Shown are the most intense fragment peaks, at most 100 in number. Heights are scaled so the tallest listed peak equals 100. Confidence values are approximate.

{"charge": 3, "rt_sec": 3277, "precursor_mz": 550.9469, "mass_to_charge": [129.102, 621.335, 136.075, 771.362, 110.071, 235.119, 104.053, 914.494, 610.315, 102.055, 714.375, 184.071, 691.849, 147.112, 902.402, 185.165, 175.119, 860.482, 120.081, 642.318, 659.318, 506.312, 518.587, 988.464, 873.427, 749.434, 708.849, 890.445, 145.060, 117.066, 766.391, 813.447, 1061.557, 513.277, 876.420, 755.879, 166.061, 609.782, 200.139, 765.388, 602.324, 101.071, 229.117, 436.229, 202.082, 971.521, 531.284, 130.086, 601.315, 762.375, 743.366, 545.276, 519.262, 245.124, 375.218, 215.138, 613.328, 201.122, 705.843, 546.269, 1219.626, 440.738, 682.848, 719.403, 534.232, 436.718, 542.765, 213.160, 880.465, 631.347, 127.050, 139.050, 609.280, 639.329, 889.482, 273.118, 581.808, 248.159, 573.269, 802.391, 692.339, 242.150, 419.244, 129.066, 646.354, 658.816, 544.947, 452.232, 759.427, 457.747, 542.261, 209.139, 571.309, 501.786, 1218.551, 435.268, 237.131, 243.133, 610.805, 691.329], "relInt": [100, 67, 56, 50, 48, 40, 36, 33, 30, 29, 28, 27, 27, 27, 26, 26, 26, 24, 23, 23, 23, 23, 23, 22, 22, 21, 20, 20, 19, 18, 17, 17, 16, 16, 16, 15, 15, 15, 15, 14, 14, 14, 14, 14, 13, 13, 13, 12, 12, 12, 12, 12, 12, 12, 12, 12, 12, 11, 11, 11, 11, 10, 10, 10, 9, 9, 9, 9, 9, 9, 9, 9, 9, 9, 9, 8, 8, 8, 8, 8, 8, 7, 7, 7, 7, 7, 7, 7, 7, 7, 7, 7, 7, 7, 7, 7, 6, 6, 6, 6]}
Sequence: RINEEEMKDAFLR (confident)
Modified residues: none
Chemical formula: C70H115N21O23S
Monoisotopic mass: 1649.8195 Da
Mass error: -0.4 ppm
Matched intensity: 25%
Cleavages seen: 9 of 12
Neutral mass: 1649.819 Da
Peak annotations:
102.055 E immonium
104.053 M immonium
120.081 F immonium
175.119 y1
375.218 y6^2
435.268 y3
440.738 y7^2
506.312 y4
513.277 b4
544.947 prec-18^3
545.276 prec-17^3
573.269 b9^2
621.335 y5
642.318 b5
691.329 y11^2
743.366 a6
749.434 y6
771.362 b6
880.465 y7
902.402 b7

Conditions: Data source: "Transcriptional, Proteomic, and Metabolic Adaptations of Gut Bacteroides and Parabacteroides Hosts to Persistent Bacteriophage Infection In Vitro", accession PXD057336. The digestion used trypsin. Which instrument and fragmentation? Orbitrap Exploris 480 and HCD.